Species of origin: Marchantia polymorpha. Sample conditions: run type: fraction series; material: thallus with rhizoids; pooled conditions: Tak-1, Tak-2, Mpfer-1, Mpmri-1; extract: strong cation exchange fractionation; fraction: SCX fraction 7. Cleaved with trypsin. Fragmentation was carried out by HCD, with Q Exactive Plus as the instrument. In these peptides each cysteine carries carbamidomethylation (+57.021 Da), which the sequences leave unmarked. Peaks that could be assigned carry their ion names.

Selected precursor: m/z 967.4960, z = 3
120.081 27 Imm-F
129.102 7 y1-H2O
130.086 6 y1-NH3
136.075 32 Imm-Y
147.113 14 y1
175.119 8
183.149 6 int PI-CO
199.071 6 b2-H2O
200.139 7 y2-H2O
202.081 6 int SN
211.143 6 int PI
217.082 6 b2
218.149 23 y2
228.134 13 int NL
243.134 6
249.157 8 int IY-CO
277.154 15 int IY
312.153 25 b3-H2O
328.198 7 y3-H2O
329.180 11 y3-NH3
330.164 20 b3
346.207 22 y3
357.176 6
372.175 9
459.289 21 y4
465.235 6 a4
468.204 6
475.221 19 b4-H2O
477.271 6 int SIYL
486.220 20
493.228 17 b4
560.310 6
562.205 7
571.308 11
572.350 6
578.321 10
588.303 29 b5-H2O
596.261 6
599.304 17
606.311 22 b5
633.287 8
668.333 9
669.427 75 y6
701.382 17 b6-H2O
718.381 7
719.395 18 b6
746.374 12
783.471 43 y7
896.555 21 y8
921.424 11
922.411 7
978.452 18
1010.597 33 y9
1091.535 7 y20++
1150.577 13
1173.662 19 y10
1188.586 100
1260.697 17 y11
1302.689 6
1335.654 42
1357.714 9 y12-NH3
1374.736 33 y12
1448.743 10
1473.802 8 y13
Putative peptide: ESIYLISTGSNDFVNSYNLNPILQAK (prob. 0.99)
Mods: none
Molecular formula: C130H202N32O43
Calculated monoisotopic mass: 2899.4604 Da
Intensity explained: 66%
Bonds covered: 17 of 25
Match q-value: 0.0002
Organism: Marchantia polymorpha
Order taken from the database: E1-S2, S7-F13, P21-I22